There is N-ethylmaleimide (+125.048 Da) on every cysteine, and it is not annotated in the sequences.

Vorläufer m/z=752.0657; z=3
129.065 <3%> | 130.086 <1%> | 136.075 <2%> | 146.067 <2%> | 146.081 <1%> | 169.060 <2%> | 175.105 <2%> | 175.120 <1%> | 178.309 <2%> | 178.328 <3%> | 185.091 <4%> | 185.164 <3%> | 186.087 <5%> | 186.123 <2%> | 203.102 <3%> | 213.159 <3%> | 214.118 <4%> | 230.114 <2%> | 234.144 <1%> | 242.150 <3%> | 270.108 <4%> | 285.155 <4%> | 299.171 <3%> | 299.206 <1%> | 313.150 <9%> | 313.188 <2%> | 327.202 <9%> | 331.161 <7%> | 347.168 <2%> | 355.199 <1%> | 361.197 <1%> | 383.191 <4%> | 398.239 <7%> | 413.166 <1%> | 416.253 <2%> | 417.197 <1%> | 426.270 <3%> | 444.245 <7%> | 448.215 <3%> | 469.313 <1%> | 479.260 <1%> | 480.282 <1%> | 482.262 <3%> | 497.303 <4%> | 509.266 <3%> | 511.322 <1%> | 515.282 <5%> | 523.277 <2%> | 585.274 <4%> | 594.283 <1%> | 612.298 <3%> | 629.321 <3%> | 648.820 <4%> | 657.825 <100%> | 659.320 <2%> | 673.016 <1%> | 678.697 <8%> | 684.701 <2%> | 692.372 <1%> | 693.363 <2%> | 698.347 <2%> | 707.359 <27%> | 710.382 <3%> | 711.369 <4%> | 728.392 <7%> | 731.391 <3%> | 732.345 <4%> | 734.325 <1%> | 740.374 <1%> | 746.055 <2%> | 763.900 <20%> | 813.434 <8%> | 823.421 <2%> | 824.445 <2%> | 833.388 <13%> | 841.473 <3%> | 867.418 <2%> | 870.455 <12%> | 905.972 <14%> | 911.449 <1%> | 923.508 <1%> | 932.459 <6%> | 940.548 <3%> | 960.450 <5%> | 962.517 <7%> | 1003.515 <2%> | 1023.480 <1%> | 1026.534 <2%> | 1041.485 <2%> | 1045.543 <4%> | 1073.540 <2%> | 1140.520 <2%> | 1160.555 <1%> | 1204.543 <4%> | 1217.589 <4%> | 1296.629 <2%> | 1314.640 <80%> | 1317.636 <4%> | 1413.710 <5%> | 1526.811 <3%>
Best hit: TTQLANVLVPGDLVTFHTGDR (almost certain, 99%)
Modified residues: none
Chemical formula: C99H160N28O32
Explained intensity: 83%
Bonds covered: 17 of 20
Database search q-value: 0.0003
Observed mass: 2253.175 Da
Explained peaks: 657.825 y12^2, 1314.640 y12, 707.359 y13^2, 763.900 y14^2, 905.972 y17^2, 833.388 y7, 870.455 y16^2, 313.150 b3-H2O, 327.202 int. NVL, 813.434 y15^2, 728.392 b7, 398.239 int. LANV, 331.161 b3, 444.245 b4, 962.517 y18^2, 932.459 y8, 186.087 int. AN, 1413.710 y13, 515.282 b5, 285.155 int. ANV, 1217.589 y11, 270.108 int. PGD, 214.118 int. NV, 585.274 y5, 648.820 y12-H2O^2, 711.369 b7-NH3, 1045.543 y9, 383.191 int. PGDL, 185.091 b2-H2O, 732.345 y6, 482.262 int. PGDLV, 426.270 int. NVLV, 185.164 int. VL-CO, 448.215 y4, 203.102 b2, 710.382 b7-H2O, 612.298 b6-NH3, 841.473 b8, 629.321 b6, 299.171 int. LAN, 242.150 int. QL, 213.159 int. VL, 940.548 b9, 1296.629 y12-H2O, 230.114 int. TQ, 698.347 y13-H2O^2, 416.253 a4, 523.277 y9^2, 186.123 int. NV-CO, 313.188 int. QLA, 746.055 precursor-H2O^3, 824.445 b8-NH3, 175.105 a2, 684.701 y19^3, 347.168 y3, 175.120 y1, 417.197 y7^2

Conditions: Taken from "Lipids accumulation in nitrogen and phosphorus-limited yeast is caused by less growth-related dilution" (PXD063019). Species listed for the study: Yarrowia lipolytica and Rhodotorula toruloides. Sample details: strain: IFO0880; material: cells; method: label-free data-dependent acquisition, Orbitrap Fusion Lumos. Protease for the digest: trypsin. The spectra were recorded with HCD fragmentation.